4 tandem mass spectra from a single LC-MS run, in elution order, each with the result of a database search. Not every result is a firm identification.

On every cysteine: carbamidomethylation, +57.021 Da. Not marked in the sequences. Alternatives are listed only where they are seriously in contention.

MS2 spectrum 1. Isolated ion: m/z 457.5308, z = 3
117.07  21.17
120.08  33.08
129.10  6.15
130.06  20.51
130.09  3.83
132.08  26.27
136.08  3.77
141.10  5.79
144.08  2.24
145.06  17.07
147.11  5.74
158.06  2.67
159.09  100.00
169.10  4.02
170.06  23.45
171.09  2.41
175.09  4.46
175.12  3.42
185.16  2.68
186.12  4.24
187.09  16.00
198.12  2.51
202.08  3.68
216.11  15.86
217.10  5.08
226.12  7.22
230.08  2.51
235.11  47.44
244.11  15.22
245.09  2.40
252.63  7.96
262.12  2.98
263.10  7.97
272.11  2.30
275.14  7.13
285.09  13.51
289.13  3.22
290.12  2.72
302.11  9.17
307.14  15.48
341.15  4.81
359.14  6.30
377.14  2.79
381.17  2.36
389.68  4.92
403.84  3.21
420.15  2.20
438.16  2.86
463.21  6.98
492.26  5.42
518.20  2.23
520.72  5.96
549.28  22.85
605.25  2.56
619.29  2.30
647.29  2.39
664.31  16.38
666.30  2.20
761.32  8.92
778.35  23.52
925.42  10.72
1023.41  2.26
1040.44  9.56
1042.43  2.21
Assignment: DFSLM(ox)ASDDPEK
Reliability: 0.90
PTMs: oxidation on M5
Elemental formula: C57H87N13O24S
Backbone bonds with an ion: 4 of 11
Organism: Homo sapiens
Order not shown by the fragments: D1-F2, S3-L4, A6-E11
Peak labels: 120.08 immonium F, 129.10 y1-H2O, 130.09 y1-NH3, 147.11 y1, 235.11 a2, 245.09 b2-H2O, 263.10 b2, 381.17 y7^2+, 463.21 b4, 761.32 y7

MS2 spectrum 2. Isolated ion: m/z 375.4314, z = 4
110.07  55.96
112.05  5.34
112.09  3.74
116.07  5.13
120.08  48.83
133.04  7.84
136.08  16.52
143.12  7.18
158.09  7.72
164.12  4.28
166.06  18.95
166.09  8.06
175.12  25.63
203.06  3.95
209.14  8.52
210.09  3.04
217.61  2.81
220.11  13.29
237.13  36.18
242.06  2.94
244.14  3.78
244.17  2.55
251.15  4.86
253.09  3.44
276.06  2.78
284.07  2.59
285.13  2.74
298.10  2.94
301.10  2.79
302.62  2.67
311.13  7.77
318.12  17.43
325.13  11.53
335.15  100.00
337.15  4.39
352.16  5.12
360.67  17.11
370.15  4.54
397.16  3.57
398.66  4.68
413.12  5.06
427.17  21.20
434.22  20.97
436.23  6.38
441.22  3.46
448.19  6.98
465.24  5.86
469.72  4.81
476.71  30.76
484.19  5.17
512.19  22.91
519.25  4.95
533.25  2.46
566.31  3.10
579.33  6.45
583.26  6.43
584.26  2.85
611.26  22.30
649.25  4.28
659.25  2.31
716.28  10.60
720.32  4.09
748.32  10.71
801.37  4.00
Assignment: VHCDVHFGLVCR
Reliability: 0.99
PTMs: only the fixed ones
Elemental formula: C64H99N21O17S2
Backbone bonds with an ion: 10 of 11
Organism: Homo sapiens
Order not shown by the fragments: V1-H2
Peak labels: 110.07 immonium H, 112.09 immonium R-NH3, 120.08 immonium F, 133.04 immonium C(cam), 158.09 y1-NH3, 175.12 y1, 209.14 a2, 217.61 y3^2+, 237.13 b2, 276.06 internal-CD, 285.13 internal-HF, 298.10 internal-HC, 318.12 y2-NH3, 335.15 y2, 397.16 b3, 413.12 internal-HCD, 434.22 y3, 441.22 internal-VHFG, 448.19 b7^2+, 476.71 b8^2+, 484.19 a4, 512.19 b4, 533.25 b9^2+, 583.26 a5, 611.26 b5, 720.32 a6, 748.32 b6

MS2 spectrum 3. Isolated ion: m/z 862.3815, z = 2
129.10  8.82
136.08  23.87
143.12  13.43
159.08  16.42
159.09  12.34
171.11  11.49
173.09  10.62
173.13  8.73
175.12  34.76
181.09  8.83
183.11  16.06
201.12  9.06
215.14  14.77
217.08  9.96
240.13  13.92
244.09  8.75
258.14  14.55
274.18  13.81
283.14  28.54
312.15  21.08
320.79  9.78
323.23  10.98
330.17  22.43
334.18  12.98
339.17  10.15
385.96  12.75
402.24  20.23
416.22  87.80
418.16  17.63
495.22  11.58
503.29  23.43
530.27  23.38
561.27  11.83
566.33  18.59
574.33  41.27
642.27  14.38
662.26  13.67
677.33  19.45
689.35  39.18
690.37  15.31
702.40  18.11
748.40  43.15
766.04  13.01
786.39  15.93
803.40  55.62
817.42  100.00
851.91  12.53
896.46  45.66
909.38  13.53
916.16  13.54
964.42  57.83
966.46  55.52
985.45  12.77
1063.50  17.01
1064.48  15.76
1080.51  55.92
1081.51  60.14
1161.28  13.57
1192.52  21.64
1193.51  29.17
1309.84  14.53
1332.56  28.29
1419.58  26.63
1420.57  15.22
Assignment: unassigned

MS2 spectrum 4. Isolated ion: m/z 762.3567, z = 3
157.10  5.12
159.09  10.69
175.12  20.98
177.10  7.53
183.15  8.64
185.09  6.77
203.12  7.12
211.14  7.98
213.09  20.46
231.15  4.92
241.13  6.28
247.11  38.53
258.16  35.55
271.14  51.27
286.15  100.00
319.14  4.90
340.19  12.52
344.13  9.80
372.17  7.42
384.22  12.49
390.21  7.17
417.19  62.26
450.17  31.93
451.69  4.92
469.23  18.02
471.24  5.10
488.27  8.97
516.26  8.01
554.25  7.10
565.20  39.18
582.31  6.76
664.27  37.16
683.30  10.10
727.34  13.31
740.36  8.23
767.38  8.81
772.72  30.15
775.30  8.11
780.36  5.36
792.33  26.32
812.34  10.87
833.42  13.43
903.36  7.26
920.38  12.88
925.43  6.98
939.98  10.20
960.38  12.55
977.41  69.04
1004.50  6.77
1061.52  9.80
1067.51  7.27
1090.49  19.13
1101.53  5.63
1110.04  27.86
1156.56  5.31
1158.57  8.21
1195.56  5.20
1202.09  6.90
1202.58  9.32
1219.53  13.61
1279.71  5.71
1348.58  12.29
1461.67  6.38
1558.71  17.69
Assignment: AAQLPDMPLEELGQQVDCDR
Reliability: 0.99
PTMs: only the fixed ones
Elemental formula: C94H153N27O35S2
Backbone bonds with an ion: 14 of 19
Organism: Homo sapiens
Order not shown by the fragments: A1-Q3, P5-M7, C18-D19
Peak labels: 175.12 y1, 183.15 internal-LP-CO, 185.09 internal-PD-CO, 211.14 internal-LP, 213.09 internal-PD, 271.14 b3, 340.19 internal-PLE, 344.13 internal-PDM, 384.22 b4, 450.17 y3, 451.69 y7-H2O^2+, 469.23 internal-PLEE, 565.20 y4, 582.31 internal-PLEEL, 664.27 y5, 683.30 internal-PDMPLE, 727.34 b7, 775.30 y6-NH3, 792.33 y6, 903.36 y7-NH3, 920.38 y7, 960.38 y8-NH3, 977.41 y8, 1090.49 y9, 1195.56 b11, 1219.53 y10, 1348.58 y11, 1461.67 y12, 1558.71 y13

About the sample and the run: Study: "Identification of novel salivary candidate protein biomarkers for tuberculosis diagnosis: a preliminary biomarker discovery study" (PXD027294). Species: Homo sapiens. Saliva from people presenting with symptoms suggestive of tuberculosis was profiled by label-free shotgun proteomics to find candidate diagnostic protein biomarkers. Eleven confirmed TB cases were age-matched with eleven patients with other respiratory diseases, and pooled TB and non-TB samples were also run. Digest: trypsin. Instrument = Q Exactive; fragmentation = HCD.